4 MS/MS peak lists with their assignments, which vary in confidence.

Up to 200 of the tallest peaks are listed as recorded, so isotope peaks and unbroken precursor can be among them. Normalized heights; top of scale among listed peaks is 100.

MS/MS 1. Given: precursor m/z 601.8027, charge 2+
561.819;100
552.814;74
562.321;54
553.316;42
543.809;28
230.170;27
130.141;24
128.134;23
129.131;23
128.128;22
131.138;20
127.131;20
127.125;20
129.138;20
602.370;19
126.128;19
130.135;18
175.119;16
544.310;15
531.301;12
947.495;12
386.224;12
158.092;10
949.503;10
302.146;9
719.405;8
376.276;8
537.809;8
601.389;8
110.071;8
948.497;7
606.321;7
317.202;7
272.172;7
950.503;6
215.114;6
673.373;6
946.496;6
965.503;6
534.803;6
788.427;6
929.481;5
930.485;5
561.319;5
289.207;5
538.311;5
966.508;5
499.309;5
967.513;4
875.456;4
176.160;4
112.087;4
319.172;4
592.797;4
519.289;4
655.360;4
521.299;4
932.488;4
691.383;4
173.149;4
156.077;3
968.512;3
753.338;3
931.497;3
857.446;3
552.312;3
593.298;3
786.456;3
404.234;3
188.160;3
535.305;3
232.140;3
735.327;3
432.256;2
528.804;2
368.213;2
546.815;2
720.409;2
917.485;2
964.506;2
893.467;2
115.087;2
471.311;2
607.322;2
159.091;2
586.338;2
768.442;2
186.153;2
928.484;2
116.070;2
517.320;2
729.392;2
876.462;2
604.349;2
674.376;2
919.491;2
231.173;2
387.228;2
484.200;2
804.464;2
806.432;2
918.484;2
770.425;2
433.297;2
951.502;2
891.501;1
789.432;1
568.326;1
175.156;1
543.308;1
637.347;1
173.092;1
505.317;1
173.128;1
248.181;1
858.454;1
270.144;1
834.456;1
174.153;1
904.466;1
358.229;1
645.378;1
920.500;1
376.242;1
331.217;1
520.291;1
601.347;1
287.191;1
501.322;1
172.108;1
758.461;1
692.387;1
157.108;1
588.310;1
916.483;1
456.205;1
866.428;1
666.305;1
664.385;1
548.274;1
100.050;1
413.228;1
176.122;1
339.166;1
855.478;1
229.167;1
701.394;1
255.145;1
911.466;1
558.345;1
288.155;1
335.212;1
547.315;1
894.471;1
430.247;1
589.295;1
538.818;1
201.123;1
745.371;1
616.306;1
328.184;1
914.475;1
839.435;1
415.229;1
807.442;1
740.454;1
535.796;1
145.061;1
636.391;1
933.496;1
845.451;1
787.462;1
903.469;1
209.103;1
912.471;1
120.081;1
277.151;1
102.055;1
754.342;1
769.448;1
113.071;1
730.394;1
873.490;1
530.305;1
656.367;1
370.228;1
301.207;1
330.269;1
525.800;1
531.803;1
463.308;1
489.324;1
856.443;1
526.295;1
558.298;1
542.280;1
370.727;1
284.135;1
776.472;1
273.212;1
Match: [+229.1629]-SS[+79.9663]ISSISGR - 95%
Mods: a TMT 6/10/11-plex tag on the N-terminus and phosphorylation on S2
Elemental formula: C43[13C]4H85N13[15N]O20P
Calculated mass: 1201.5907 Da
Cleavages seen: 8 of 8
Precursor neutral mass: 1201.591 Da
Order not shown by the fragments: none
Annotation:
ion	m/z
y1	175.119
y2	232.140
y3	319.172
y4	432.256
y5	519.289
y6	606.321
y7	719.405
b1	317.202
b2	484.200
y1-H2O	157.108
y1-NH3	158.092
y2-NH3	215.114
y3-NH3	302.146
y4-NH3	415.229
y6-H2O	588.310
y6-NH3	589.295
y7-H2O	701.394
y8-H3PO4	788.427
b2-H3PO4	386.224
b3-H3PO4	499.309
b4-H3PO4	586.338
b4-H2O	666.305
b5-H3PO4	673.373
b5-H2O	753.338
b6-H3PO4	786.456
b6-H2O	866.428
b7-H3PO4	873.490
a1	289.207
a2	456.205
prec-H3PO4^2	552.814
prec-H2O^2	592.797
ISS-H2O internal	270.144
ISS internal	288.155
imm(R-NH3)	112.087
intact tag	230.170
tag reporter	126.128
tag reporter	127.125
tag reporter	127.131
tag reporter	128.128
tag reporter	128.134
tag reporter	129.131
tag reporter	129.138
tag reporter	130.135
tag reporter	130.141
tag reporter	131.138
y1 iso1	176.122
intact tag iso1	231.173
b2-H3PO4 iso1	387.228
y5 iso1	520.291
prec-H3PO4^2 iso1	553.316
prec-H2O^2 iso1	593.298
y6 iso1	607.322
b5-H3PO4 iso1	674.376
y7 iso1	720.409
b5-H2O iso1	754.342
b6-H3PO4 iso1	787.462
y8-H3PO4 iso1	789.432

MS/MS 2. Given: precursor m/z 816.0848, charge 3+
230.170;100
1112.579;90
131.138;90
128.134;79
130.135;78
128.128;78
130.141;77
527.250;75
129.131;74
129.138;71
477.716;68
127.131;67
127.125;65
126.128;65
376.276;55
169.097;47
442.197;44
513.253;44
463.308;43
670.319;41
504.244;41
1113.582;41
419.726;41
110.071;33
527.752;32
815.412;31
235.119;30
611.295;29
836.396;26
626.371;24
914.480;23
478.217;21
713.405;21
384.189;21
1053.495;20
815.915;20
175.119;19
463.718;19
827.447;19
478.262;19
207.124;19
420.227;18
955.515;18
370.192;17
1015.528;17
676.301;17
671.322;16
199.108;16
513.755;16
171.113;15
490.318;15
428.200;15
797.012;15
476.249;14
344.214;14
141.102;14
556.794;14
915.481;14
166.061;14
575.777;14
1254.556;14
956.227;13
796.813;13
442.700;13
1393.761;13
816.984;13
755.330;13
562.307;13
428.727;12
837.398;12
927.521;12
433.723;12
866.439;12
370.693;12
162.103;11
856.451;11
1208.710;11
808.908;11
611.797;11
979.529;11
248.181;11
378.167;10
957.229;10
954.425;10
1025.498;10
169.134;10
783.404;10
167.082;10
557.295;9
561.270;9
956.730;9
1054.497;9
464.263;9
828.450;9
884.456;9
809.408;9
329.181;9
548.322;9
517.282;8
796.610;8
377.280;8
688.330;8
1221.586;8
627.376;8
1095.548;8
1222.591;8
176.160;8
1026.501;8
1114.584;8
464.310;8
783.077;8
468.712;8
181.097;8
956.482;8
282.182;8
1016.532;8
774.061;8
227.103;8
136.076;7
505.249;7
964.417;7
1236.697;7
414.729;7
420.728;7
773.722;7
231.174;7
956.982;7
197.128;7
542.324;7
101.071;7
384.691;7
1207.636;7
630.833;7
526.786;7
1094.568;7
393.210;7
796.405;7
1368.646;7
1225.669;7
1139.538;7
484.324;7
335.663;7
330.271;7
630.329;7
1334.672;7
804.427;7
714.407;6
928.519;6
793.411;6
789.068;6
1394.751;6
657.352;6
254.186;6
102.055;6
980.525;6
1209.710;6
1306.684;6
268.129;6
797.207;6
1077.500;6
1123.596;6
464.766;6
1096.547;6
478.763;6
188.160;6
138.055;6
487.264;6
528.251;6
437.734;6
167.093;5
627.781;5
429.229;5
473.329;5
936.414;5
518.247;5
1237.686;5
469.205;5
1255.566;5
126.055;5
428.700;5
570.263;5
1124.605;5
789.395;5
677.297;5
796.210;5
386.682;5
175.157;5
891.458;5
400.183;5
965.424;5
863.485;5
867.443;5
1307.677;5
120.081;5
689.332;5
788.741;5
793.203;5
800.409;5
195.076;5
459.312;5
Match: [+229.1629]-RS[+79.9663]SDQAVPAIPTSNSYSK[+229.1629] - 55% / [+229.1629]-RSS[+79.9663]DQAVPAIPTSNSYSK[+229.1629] - 45%
Too few site-determining ions to place the modification firmly.
Protein's organism: Rattus norvegicus
Precursor neutral mass: 2445.233 Da
Annotation under the best match:
ion	m/z
y1	376.276
y2	463.308
y3	626.371
y4	713.405
y5	827.447
y6	914.480
y7	1015.528
y8	1112.579
y8^2	556.794
y9	1225.669
y11	1393.761
b4	755.330
b4^2	378.167
b5^2	442.197
b6	954.425
b6^2	477.716
b7	1053.495
b7^2	527.250
b8^2	575.777
b9	1221.586
b9^2	611.295
b10	1334.672
y8-H2O	1094.568
y8-NH3	1095.548
b3-H3PO4	542.324
b4-H3PO4	657.352
b4-H3PO4^2	329.181
b5-H3PO4^2	393.210
b6-H3PO4	856.451
b6-H2O	936.414
b6-H3PO4^2	428.727
b6-H2O^2	468.712
b6-NH3^2	469.205
b7-H3PO4	955.515
b7-H3PO4^2	478.262
b7-H2O^2	518.247
b8-H3PO4^2	526.786
b9-H3PO4^2	562.307
b10-H3PO4	1236.697
a7	1025.498
PA-CO internal	141.102
PA internal	169.097
VP-CO internal	169.134
AV internal	171.113
PT-H2O internal	181.097
VP internal	197.128
PT internal	199.108
PAI internal	282.182
PTSN internal	400.183
imm(Q)	101.071
imm(Y)	136.076
intact tag	230.170
tag reporter	126.128
tag reporter	127.125
tag reporter	127.131
tag reporter	128.128
tag reporter	128.134
tag reporter	129.131
tag reporter	129.138
tag reporter	130.135
tag reporter	130.141
tag reporter	131.138
intact tag iso1	231.174
y1 iso1	377.280
b6-H3PO4^2 iso1	429.229
b5^2 iso1	442.700
y2 iso1	464.310
b6^2 iso1	478.217
b7-H3PO4^2 iso1	478.763
b7^2 iso1	527.752
b7^2 iso2	528.251
y8^2 iso1	557.295
b9^2 iso1	611.797
y3 iso1	627.376
y4 iso1	714.407
y5 iso1	828.450
y6 iso1	915.481
y7 iso1	1016.532
a7 iso1	1026.501
b7 iso1	1054.497
y8-NH3 iso1	1096.547
y8 iso1	1113.582
y8 iso2	1114.584
b9 iso1	1222.591

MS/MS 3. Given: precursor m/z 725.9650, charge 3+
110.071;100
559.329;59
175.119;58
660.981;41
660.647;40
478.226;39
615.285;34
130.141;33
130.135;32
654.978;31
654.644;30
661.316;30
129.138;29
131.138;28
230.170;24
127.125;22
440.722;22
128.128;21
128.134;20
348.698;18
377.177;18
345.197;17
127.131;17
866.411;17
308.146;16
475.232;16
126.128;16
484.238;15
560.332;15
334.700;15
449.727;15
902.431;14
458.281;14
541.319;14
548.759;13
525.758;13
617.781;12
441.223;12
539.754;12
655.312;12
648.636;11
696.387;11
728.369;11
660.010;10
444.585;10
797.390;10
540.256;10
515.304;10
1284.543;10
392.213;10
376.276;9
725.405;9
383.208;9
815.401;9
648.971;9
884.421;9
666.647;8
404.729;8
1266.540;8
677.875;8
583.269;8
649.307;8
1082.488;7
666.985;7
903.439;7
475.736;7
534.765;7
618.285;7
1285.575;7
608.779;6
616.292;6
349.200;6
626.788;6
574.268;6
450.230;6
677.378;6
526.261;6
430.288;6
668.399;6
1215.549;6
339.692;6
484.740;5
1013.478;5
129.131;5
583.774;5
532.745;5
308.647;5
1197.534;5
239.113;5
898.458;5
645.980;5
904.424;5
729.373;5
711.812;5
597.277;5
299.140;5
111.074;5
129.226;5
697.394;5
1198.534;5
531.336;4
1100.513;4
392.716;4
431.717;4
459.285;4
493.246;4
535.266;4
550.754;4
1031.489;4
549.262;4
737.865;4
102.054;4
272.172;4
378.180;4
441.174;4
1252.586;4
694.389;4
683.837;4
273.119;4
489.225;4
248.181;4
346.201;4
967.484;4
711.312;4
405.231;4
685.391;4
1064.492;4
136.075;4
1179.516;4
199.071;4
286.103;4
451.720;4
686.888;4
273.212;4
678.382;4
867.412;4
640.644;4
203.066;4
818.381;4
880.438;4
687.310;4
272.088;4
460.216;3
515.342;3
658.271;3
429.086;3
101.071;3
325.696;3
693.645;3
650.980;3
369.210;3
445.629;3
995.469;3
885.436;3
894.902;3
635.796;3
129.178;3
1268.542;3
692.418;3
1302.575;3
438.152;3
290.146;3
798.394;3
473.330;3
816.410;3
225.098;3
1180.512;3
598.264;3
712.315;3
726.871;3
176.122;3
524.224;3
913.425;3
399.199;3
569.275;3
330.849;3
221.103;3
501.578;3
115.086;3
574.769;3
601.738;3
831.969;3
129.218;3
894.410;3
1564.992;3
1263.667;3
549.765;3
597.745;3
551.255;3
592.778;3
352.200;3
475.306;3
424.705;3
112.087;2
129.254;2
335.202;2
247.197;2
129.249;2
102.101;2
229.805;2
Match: [+229.1629]-DLTHS[+79.9663]DS[+79.9663]ESSLHTSDR - 75% / [+229.1629]-DLTHS[+79.9663]DSES[+79.9663]SLHTSDR - 15%
Too few site-determining ions to place the modification firmly.
Precursor neutral mass: 2174.873 Da
Annotation under the best match:
ion	m/z
y1	175.119
y2	290.146
y3	377.177
y4	478.226
y5	615.285
y5^2	308.146
y6	728.369
y7	815.401
y8	902.431
y8^2	451.720
b1	345.197
b2	458.281
b3	559.329
b4	696.387
b4^2	348.698
y2-NH3	273.119
y4-H2O	460.216
y5-H2O	597.277
y5-NH3	598.264
y5-H2O^2	299.140
y7-H2O	797.390
y7-H2O^2	399.199
y8-H2O	884.421
y10-H3PO4^2	550.754
b3-H2O	541.319
b4-H2O^2	339.692
b5-H3PO4^2	383.208
b6-H3PO4	880.438
b6-H3PO4^2	440.722
b7-H3PO4^2	524.224
a2	430.288
a3	531.336
SD internal	203.066
TH-H2O internal	221.103
TH internal	239.113
LTH internal	352.200
HTSD internal	441.174
imm(E)	102.054
imm(H)	110.071
imm(R-NH3)	112.087
intact tag	230.170
tag reporter	126.128
tag reporter	127.125
tag reporter	127.131
tag reporter	128.128
tag reporter	128.134
tag reporter	129.131
tag reporter	129.138
tag reporter	130.135
tag reporter	130.141
tag reporter	131.138
imm(H) iso1	111.074
y1 iso1	176.122
y5^2 iso1	308.647
b1 iso1	346.201
b4^2 iso1	349.200
y3 iso1	378.180
b6-H3PO4^2 iso1	441.223
b2 iso1	459.285
y10-H3PO4^2 iso1	551.255
b3 iso1	560.332
y5 iso1	616.292
b4 iso1	697.394
y6 iso1	729.373
y7-H2O iso1	798.394
y7 iso1	816.410
y8 iso1	903.439

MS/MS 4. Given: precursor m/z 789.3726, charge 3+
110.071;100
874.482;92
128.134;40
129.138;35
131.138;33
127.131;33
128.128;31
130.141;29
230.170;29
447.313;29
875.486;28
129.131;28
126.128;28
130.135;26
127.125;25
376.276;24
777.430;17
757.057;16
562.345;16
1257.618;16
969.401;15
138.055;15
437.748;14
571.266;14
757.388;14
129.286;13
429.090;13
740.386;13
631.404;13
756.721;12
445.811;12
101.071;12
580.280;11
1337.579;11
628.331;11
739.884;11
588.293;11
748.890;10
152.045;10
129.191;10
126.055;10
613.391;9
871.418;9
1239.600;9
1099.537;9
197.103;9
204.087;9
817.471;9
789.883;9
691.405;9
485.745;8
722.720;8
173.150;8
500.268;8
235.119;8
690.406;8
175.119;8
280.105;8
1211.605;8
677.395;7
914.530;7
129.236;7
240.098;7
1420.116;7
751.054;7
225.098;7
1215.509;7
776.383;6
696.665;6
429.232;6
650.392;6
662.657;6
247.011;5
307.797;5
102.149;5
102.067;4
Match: [+229.1629]-SNS[+79.9663]QENVEASHPSQDAK[+229.1629] - 55% / [+229.1629]-S[+79.9663]NSQENVEASHPSQDAK[+229.1629] - 45%
Too few site-determining ions to place the modification firmly.
Protein's organism: Rattus norvegicus
Precursor neutral mass: 2365.096 Da
Annotation under the best match:
ion	m/z
y1	376.276
y2	447.313
y3	562.345
y4	690.406
y5	777.430
y6	874.482
y6^2	437.748
b6	969.401
y6-NH3^2	429.232
b3-H3PO4	500.268
b4-H3PO4	628.331
b6-H3PO4	871.418
b8-H3PO4	1099.537
b10-H3PO4	1257.618
b10-H2O	1337.579
prec-H3PO4^3	756.721
SH-CO internal	197.103
SH internal	225.098
HP internal	235.119
imm(Q)	101.071
imm(H)	110.071
intact tag	230.170
tag reporter	126.128
tag reporter	127.125
tag reporter	127.131
tag reporter	128.128
tag reporter	128.134
tag reporter	129.131
tag reporter	129.138
tag reporter	130.135
tag reporter	130.141
tag reporter	131.138
prec-H3PO4^3 iso1	757.057
prec-H3PO4^3 iso2	757.388
y6 iso1	875.486

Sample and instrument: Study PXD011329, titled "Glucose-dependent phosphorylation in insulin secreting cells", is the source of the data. Species of origin: Rattus norvegicus. The proteins had been digested by trypsin. Mass spectrometer used: LTQ Orbitrap Elite.